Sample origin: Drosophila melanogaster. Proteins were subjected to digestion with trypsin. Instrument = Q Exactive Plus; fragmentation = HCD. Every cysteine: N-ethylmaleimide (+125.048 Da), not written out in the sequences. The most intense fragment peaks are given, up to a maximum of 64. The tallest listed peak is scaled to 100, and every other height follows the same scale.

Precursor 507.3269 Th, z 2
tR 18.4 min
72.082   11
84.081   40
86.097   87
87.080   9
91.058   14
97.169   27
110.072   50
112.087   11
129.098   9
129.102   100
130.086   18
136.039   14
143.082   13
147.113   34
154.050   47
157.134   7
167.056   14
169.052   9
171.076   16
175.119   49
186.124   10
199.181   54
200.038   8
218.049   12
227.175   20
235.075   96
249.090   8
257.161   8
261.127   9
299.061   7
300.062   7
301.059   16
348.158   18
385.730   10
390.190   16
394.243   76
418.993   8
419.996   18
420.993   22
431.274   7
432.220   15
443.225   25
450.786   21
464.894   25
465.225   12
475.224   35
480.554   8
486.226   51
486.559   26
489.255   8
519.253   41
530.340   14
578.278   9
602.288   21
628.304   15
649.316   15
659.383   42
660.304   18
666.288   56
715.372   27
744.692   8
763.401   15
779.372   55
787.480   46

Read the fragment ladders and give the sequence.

Charge 2+ and m/z 507.3269 put the neutral mass of the precursor at 1012.639 Da.

y series, read from the C-terminus, starting from water plus a proton (19.018):
y1 175.119: +156.101 = R
y3 431.274: +256.155 = perhaps K + Q (order unknown)
y4 530.340: +99.066 = V
y5 659.383: +129.043 = E
y6 787.480: +128.097 = K
How far from the last y ion to MH+? 226.17 = maybe L/I + L/I

So far the sequence reads (226.17 Da)KEV(256.155 Da)R, with masses in place of the unread parts.

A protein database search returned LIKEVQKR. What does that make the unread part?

LI accounts for the 226.17 gap (calc. 226.168).
QK accounts for the 256.155 gap (calc. 256.154).
Its calculated mass is 1012.639 Da, and the precursor gives 1012.639.

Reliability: 99%
Marked peaks: imm V (72.082); imm K-NH3 (84.081); imm L/I (86.097); imm R-NH3 (112.087); y1 (175.119); a2 (199.181); b2 (227.175); y4-NH3²⁺ (257.161); y6-NH3²⁺ (385.730); y6²⁺ (394.243); y3 (431.274); y7²⁺ (450.786); y4 (530.340); y5 (659.383); y6 (787.480)
Probably co-isolated: SM[+15.9949]IM[+15.9949]SGAER, charge 2, m/z 507.22; its peaks: b2 (235.075); b3 (348.158); y4 (432.220); y5 (519.253); y6 (666.288); y7 (779.372)